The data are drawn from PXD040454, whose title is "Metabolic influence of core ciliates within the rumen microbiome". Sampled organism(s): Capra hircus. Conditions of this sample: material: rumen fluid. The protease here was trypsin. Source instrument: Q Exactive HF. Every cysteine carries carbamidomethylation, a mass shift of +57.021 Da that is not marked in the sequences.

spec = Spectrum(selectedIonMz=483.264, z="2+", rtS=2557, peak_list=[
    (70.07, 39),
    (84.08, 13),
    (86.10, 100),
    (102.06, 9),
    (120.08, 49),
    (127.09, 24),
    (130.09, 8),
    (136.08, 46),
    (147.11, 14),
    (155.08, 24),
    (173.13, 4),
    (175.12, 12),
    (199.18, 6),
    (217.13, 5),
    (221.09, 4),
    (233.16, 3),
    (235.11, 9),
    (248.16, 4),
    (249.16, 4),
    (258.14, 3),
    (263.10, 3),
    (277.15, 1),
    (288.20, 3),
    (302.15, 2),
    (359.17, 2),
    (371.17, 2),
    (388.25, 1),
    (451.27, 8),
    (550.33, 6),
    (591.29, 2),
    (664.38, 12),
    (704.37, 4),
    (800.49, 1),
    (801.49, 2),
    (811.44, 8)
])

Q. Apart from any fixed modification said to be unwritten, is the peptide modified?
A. No, none.

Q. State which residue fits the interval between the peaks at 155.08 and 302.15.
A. A residue mass of 147.07, that of phenylalanine (F), matches the observed gap of 147.07.

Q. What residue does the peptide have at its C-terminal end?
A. Arginine, written R.

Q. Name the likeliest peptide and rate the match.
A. GPFNVYLR
Match confidence: secure, 99%
Lower-ranked matches: -

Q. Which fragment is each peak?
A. 70.07 is immonium P, 86.10 is immonium L/I, 120.08 is immonium F, 127.09 is a2, 136.08 is immonium Y, 155.08 is b2, 175.12 is y1, 249.16 is internal-YL-CO, 277.15 is internal-YL, 288.20 is y2, 302.15 is b3, 359.17 is internal-PFN, 451.27 is y3, 550.33 is y4, 664.38 is y5, 811.44 is y6

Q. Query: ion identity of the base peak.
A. m/z 86.10 represents immonium L/I, namely the immonium ion of leucine or isoleucine.